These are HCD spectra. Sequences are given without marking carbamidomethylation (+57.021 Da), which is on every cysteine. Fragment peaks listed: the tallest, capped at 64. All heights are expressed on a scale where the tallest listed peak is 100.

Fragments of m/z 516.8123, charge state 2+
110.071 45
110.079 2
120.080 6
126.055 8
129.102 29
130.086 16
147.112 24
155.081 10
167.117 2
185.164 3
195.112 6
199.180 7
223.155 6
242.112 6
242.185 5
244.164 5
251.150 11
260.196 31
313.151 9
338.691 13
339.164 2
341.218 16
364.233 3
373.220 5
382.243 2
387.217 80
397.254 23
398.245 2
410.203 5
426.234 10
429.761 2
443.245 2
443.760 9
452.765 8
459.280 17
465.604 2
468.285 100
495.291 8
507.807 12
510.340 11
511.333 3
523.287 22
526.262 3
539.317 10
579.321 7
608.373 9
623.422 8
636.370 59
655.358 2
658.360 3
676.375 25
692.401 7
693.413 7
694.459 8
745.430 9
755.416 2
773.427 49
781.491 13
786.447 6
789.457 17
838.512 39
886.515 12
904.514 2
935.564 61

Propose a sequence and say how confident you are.
PPGSAIIHIK
Certainty: almost certain

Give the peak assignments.
147.112 y1; 260.196 y2; 397.254 y3; 510.340 y4; 623.422 y5; 694.459 y6; 781.491 y7; 838.512 y8; 935.564 y9; 468.285 y9^2; 195.112 b2; 339.164 b4; 410.203 b5; 523.287 b6; 636.370 b7; 773.427 b8; 387.217 b8^2; 886.515 b9; 443.760 b9^2; 129.102 y1-18; 130.086 y1-17; 242.185 y2-18; 382.243 y7-18^2; 459.280 y9-18^2; 755.416 b8-18; 167.117 a2; 495.291 a6; 608.373 a7; 745.430 a8; 507.807 p-18^2; 155.081 internal-PG; 223.155 internal-IH-28; 242.112 internal-PGS; 251.150 internal-IH; 313.151 internal-PGSA; 364.233 internal-IIH; 426.234 internal-PGSAI; 539.317 internal-PGSAII; 110.071 immonium H

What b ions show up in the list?
b2, b4, b5, b6, b7, b8 and b9.

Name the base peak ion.
m/z 468.285 is identified as y9^2, representing the last 9 residues (PGSAIIHIK), charge 2+.